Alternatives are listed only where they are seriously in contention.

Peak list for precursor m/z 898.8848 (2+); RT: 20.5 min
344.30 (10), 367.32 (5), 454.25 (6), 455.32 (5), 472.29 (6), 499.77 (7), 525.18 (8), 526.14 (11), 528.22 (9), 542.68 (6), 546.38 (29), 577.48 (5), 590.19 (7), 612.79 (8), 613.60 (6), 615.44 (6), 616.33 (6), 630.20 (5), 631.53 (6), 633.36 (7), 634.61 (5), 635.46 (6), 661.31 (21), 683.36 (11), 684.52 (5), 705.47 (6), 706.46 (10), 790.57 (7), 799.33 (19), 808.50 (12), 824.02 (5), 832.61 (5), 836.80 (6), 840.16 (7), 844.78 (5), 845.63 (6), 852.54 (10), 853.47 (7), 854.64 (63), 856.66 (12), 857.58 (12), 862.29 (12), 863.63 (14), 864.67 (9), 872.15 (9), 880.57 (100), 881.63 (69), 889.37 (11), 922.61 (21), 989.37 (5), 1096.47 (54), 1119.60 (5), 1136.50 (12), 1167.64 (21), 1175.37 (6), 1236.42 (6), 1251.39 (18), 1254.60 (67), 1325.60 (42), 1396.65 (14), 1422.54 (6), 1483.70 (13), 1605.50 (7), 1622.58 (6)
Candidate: AQNSAASAC(pam)NFDGNAER - very likely
Calculated monoisotopic mass: 1795.7544 Da
Precursor error: +0.4 ppm
Explained intensity: 51%
Cleavages seen: 14 of 16
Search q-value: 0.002
Precursor neutral mass: 1795.755 Da
Fragment assignments: 546.38 [y5] | 661.31 [y6] | 808.50 [y7] | 922.61 [y8] | 1096.47 [y9] | 1167.64 [y10] | 1254.60 [y11] | 1325.60 [y12] | 1396.65 [y13] | 1483.70 [y14] | 799.33 [y15^2] | 863.63 [y16^2] | 630.20 [b7] | 989.37 [b10] | 1136.50 [b11] | 1422.54 [b14] | 1622.58 [b16] | 528.22 [y5-H2O] | 854.64 [y16-H2O^2] | 454.25 [b5-H2O] | 525.18 [b6-H2O] | 683.36 [b8-H2O] | 1119.60 [b11-NH3] | 684.52 [b8-H2O isotope]

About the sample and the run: Organism(s): Verticillium longisporum. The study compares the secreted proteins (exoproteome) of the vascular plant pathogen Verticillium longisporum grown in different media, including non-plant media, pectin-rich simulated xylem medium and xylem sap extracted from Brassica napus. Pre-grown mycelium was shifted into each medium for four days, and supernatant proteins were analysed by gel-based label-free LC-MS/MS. Protein digestion was performed with trypsin. Measured on LTQ Orbitrap Velos (CID). Fragment tolerance: 0.5 m/z.